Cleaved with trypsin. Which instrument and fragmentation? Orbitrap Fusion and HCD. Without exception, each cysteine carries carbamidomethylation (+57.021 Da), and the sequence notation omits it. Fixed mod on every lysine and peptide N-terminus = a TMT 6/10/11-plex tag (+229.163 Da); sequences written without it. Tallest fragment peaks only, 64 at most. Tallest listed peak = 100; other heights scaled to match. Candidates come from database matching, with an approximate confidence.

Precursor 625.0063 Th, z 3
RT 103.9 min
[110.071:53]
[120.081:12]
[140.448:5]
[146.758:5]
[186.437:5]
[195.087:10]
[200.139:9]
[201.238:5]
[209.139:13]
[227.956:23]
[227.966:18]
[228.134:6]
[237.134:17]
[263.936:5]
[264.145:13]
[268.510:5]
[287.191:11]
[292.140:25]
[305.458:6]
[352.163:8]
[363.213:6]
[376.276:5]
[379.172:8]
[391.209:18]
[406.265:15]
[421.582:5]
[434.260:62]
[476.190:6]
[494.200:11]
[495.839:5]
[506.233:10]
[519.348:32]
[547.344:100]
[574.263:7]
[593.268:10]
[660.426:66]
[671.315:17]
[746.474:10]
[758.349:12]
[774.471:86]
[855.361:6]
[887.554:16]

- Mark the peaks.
  y5 574.263
y6 +P 671.315
y7 +S 758.349
b1 +G 287.191
b2 +F 434.260
b3 +L 547.344
b4 +I 660.426
b5 +N 774.471
b6 +L 887.554
y8-H2O 855.361
a2 406.265
a3 519.348
a5 746.474
internal GH 195.087
internal IN-CO 200.139
internal HV-CO 209.139
internal IN 228.134
internal HV 237.134
internal PGH 292.140
internal HVD 352.163
internal SPGH 379.172
internal PGHV 391.209
internal PGHVD 506.233
immonium H 110.071
immonium F 120.081

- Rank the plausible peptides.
  GFLINLIDSPGHVDF (confidence 99%)

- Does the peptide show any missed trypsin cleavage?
  No site was missed.